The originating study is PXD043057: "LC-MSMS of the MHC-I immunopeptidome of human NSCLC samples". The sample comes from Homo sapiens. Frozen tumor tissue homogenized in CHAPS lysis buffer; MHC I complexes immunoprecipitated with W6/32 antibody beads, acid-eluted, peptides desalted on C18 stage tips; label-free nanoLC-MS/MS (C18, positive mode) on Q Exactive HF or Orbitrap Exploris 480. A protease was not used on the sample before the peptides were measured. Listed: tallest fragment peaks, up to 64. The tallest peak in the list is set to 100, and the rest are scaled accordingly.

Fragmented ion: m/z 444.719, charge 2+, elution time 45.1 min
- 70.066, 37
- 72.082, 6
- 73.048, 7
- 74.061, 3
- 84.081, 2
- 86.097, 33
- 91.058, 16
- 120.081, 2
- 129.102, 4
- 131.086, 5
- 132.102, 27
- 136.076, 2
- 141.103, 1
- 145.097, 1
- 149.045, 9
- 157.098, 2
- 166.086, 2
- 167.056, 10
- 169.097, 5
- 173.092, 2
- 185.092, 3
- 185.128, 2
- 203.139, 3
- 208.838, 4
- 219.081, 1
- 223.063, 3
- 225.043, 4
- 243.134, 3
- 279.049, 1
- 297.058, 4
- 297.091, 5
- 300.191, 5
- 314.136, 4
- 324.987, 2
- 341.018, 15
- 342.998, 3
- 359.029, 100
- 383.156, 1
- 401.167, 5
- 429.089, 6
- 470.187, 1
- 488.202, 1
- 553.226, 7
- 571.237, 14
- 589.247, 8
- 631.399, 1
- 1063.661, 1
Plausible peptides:
1) SPTDSTPAL	99%
Chemical formula: C37H61N9O16 | Backbone bonds with an ion: 6 of 8 | Taxon: Homo sapiens | Order not fixed by the main ion series: S1-P2, T3-D4
Labelled peaks: 70.066 is immonium P, 74.061 is immonium T, 86.097 is immonium L/I, 132.102 is y(1), 157.098 is a(2), 185.092 is b(2), 185.128 is y(2)-H2O, 203.139 is y(2), 300.191 is y(3), 314.136 is int PTD, 383.156 is b(4)-H2O, 401.167 is b(4), 470.187 is b(5)-H2O, 488.202 is b(5), 571.237 is b(6)-H2O, 589.247 is b(6)